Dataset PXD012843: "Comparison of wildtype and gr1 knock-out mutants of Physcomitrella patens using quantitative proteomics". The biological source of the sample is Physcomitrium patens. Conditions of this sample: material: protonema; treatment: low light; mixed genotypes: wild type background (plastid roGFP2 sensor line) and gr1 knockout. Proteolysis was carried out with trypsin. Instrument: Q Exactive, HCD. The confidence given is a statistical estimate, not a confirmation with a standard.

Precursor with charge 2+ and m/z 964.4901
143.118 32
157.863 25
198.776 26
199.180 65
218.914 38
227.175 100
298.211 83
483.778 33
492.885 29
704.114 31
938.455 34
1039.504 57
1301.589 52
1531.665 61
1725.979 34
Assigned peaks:
| m/z | ion |
|---|---|
| 938.46 | y8 |
| 1039.50 | y9 |
| 1301.59 | y11 |
| 227.18 | b2 |
| 298.21 | b3 |
| 199.18 | a2 |
Possible sequences:
#1 LLAVTEDFTGDEVYSIR, fairly confident, 90%
PTMs: none; Formula: C86H134N20O30; Mass error: +4.2 ppm; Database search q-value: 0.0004; Taxon: Physcomitrium patens; Observed mass: 1926.966 Da; Order taken from the database: V4-E6, D7-F8, G10-R17